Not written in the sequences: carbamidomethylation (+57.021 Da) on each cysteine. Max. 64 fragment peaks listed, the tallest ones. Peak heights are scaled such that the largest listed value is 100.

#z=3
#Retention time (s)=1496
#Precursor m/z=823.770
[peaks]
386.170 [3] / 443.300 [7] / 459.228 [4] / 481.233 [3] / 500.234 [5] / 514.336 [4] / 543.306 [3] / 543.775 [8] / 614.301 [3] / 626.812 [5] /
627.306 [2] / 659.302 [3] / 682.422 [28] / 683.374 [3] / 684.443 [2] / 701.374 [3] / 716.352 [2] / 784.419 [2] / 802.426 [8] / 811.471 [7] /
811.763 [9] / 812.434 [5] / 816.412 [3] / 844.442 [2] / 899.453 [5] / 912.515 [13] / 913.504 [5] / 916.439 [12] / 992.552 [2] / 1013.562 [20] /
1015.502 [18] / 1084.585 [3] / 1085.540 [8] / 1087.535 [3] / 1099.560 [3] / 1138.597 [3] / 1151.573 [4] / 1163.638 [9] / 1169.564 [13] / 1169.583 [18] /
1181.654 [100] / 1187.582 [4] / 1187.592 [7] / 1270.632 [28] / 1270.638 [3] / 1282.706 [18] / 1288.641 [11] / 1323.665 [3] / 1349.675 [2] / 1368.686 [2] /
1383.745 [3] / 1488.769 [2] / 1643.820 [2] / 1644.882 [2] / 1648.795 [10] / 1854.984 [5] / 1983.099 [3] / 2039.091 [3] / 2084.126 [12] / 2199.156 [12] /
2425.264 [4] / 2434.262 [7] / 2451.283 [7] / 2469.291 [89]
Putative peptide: GNVDTKTAEVATTPATTEPAAPAKK - near certain, 99%
Chemical formula: C105H177N29O39
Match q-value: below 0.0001
Protein's organism: Chryseobacterium nematophagum
Residues whose order the peaks leave open: G1-V3, A8-E9, P19-A20, P22-K25
Assignments: 1181.654 y12, 2469.291 precursor, 1270.632 b13-H2O, 682.422 y7, 1013.562 y10, 1169.583 b12-H2O, 1015.502 b10, 1282.706 y13, 912.515 y9, 916.439 b9, 2199.156 y22, 2084.126 y21, 1288.641 b13, 1163.638 y12-H2O, 543.775 b11²⁺, 1187.592 b12, 811.471 y8, 443.300 y4, 500.234 internal PATTE, 1854.984 y19, 514.336 y5, 1383.745 y14, 1084.585 y11, 386.170 b4, 1983.099 y20, 683.374 y14-H2O²⁺, 1368.686 b14-NH3, 716.352 b7

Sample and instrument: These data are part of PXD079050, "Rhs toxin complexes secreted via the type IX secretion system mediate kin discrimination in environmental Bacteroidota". The sample was taken from Chryseobacterium nematophagum. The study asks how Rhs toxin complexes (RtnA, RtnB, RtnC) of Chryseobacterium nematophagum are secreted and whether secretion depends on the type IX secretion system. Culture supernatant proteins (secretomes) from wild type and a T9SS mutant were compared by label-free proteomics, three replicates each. Overnight culture supernatants were filtered and proteins precipitated with TCA, then digested with trypsin by FASP. Peptides were run by nanoLC on a C18 Aurora column coupled to a timsTOF HT in DDA-PASEF mode. Sample details: material: culture supernatant (secreted proteins); time: overnight culture; extract: TCA precipitation. The digestion used trypsin. The mass spectrometer was timsTOF HT.